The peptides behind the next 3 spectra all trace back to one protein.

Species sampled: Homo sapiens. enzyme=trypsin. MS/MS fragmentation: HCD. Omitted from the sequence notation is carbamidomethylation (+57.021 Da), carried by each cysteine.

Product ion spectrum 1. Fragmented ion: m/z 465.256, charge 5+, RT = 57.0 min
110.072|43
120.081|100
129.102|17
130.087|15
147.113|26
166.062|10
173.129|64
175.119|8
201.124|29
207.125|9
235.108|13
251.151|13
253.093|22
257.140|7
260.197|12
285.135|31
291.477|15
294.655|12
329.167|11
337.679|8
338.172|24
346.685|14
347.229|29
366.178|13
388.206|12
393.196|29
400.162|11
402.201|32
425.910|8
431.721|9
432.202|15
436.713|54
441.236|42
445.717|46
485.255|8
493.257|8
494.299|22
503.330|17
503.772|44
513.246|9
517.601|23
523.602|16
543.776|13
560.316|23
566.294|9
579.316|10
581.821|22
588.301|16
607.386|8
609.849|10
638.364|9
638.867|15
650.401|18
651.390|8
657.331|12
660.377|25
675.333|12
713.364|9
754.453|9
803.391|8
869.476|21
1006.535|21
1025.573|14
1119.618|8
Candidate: RFHFSQSLTVIHDFLFSLK (confidence 99%)
Peak labels: H immonium (110.072), F immonium (120.081), y1-H2O (129.102), y1-NH3 (130.087), y1 (147.113), internal SL-CO (173.129), internal SL (201.124), internal FS (235.108), internal IH (251.151), internal HD (253.093), internal FH-CO (257.140), y2 (260.197), internal FH (285.135), b4 2+ (294.655), b5-H2O 2+ (329.167), b5 2+ (338.172), y3 (347.229), internal IHD (366.178), b6-H2O 2+ (393.196), internal HDF (400.162), b6 2+ (402.201), internal FHF (432.202), b7-H2O 2+ (436.713), b3 (441.236), b7 2+ (445.717), b12 3+ (485.255), b8-H2O 2+ (493.257), y4 (494.299), y8 2+ (503.772), internal IHDF (513.246), b13 3+ (523.602), b9-H2O 2+ (543.776), y9 2+ (560.316), b4 (588.301), y5 (607.386), y10 2+ (609.849), b5-H2O (657.331), y11 2+ (660.377), b5 (675.333), y6 (754.453), b6 (803.391), y7 (869.476), y8 (1006.535), y9 (1119.618)

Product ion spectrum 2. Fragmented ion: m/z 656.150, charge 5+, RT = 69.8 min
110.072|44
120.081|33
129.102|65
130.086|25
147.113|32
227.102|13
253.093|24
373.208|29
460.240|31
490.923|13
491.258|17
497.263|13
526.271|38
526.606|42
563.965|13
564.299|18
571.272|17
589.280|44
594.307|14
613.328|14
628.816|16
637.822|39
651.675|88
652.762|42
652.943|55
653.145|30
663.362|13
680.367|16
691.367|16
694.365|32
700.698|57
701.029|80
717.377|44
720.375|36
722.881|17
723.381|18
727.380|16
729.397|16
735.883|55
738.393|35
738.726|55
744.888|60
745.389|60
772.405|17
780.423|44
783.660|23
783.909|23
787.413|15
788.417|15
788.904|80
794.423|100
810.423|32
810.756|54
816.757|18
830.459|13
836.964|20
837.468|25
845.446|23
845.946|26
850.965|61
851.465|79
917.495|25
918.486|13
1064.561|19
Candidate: VERRFHFSQSLTVIHDFLFSLKESPEK (confidence 99%)
Peak labels: H immonium (110.072), F immonium (120.081), y1-H2O (129.102), y1-NH3 (130.086), y1 (147.113), internal PE (227.102), internal HD (253.093), y3 (373.208), y4 (460.240), y13 3+ (526.271), y13 3+ 13C (526.606), y14 3+ (563.965), y14 3+ 13C (564.299), y5-H2O (571.272), y5 (589.280), b9 2+ (594.307), b15 3+ (613.328), b10-H2O 2+ (628.816), b10 2+ (637.822), b16 3+ (651.675), b11 2+ (694.365), b17 3+ (700.698), b17 3+ 13C (701.029), y6 (717.377), y12 2+ (720.375), b12-H2O 2+ (735.883), b18 3+ (738.393), b18 3+ 13C (738.726), b12 2+ (744.888), b12 2+ 13C (745.389), b19 3+ (787.413), y13 2+ (788.904), b13 2+ (794.423), y7 (830.459), y14 2+ (845.446), y14 2+ 13C (845.946), b14 2+ (850.965), b14 2+ 13C (851.465), y8 (917.495), y9 (1064.561)

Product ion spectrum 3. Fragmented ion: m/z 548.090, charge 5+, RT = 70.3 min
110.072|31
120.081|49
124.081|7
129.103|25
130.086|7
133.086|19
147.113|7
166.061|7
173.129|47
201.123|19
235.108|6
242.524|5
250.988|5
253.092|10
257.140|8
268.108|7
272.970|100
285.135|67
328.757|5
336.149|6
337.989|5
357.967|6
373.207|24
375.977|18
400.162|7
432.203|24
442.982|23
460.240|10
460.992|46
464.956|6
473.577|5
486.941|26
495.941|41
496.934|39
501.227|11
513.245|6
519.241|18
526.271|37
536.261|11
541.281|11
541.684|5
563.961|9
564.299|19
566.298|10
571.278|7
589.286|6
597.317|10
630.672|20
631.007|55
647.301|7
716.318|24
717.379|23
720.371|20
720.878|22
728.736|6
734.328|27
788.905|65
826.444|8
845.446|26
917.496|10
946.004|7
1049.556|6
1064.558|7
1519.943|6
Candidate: FHFSQSLTVIHDFLFSLKESPEK (confidence 99%)
Peak labels: H immonium (110.072), F immonium (120.081), y1-H2O (129.103), y1-NH3 (130.086), y1 (147.113), internal SL-CO (173.129), internal SL (201.123), internal FS (235.108), internal HD (253.092), a2 (257.140), b2 (285.135), y3 (373.207), internal HDF (400.162), b3 (432.203), y4 (460.240), b4-H2O (501.227), internal IHDF (513.245), b4 (519.241), y13 3+ (526.271), y14 3+ (563.961), y5-H2O (571.278), y5 (589.286), y16 3+ (630.672), b5 (647.301), b6-H2O (716.318), y6 (717.379), y12 2+ (720.371), y12 2+ 13C (720.878), b6 (734.328), y13 2+ (788.905), y14 2+ (845.446), y8 (917.496), y9 (1064.558)

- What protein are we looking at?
  FAS-associated factor 2 (FAF2, Q96CS3).

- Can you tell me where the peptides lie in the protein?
  VERRFHFSQSLTVIHDFLFSLKESPEK (374-400), RFHFSQSLTVIHDFLFSLK (377-395), FHFSQSLTVIHDFLFSLKESPEK (378-400).

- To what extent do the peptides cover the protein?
  Sequence coverage is 6% (27 of 445 residues).